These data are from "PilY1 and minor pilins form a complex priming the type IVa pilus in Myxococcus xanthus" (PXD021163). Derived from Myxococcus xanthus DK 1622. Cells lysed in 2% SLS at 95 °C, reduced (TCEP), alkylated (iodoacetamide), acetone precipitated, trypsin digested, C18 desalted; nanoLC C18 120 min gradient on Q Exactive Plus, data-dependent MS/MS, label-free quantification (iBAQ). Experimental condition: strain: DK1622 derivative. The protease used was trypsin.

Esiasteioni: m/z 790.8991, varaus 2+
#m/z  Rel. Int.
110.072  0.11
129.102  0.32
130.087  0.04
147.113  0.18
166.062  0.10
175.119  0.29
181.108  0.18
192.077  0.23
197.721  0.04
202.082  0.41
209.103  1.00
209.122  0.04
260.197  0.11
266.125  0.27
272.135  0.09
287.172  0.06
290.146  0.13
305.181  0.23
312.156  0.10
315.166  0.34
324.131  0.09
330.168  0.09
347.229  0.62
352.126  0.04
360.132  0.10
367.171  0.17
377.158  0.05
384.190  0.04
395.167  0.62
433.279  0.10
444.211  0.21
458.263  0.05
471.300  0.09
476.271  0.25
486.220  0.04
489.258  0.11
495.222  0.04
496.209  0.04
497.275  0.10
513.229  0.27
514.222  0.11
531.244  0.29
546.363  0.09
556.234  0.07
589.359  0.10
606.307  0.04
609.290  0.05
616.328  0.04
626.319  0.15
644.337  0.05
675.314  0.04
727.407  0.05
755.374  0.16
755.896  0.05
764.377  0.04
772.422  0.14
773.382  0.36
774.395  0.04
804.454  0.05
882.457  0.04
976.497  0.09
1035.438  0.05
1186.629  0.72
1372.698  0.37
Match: AHGEPLGDEEIKGTK
Certainty: 99%
Modifications: none
Calculated mass: 1579.7842 Da
Mass error: -0.3 ppm
Matched intensity: 47%
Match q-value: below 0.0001
Taxon: Myxococcus xanthus
Measured neutral mass: 1579.784 Da
Order not shown by the fragments: P5-L6, G7-D8, G13-T14
Assignments: {"110.072": "immonium H", "129.102": "y1-H2O+", "130.087": "y1-NH3+", "147.113": "y1+", "181.108": "a2+", "209.103": "b2+", "266.125": "b3+", "287.172": "y3-H2O+", "305.181": "y3+", "324.131": "internal HGE", "367.171": "a4+", "377.158": "b4-H2O+", "395.167": "b4+", "433.279": "y4+", "546.363": "y5+", "755.374": "y14++", "804.454": "y7+", "976.497": "y9+", "1035.438": "b10+", "1186.629": "y11+", "1372.698": "y13+"}